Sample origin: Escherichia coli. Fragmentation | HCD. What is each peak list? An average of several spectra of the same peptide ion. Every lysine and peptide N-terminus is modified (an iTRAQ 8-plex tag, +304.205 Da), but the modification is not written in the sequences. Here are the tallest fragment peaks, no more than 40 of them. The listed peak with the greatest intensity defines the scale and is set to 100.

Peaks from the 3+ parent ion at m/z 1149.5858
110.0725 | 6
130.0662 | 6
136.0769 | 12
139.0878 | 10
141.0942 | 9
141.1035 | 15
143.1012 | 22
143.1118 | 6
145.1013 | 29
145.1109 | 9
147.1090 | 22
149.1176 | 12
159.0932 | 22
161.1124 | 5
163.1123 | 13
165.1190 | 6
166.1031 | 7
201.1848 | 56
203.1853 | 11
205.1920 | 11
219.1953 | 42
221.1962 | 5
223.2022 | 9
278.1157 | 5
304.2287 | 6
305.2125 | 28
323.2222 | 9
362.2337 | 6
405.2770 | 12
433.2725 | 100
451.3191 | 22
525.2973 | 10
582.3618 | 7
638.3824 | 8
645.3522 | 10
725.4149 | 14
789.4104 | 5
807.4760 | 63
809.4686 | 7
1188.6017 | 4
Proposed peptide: QPDGSWVNYNYDWMFKPGAMK, 0.90
Formula: C138[13C]21H232N37[15N]3O41S2; Theoretical neutral mass: 3445.7356 Da; Cleavages seen: 7 of 20; Order not fixed by the main ion series: P2-D3, G4-S5, W6-N8, Y9-K16, P17-A19
Peak labels:
Y immonium 136.0769
W immonium 159.0932
whole tag 305.2125
a1 405.2770
b1 433.2725
y1 451.3191
y2 582.3618
b3 645.3522
b5 789.4104
y5 807.4760
b8 1188.6017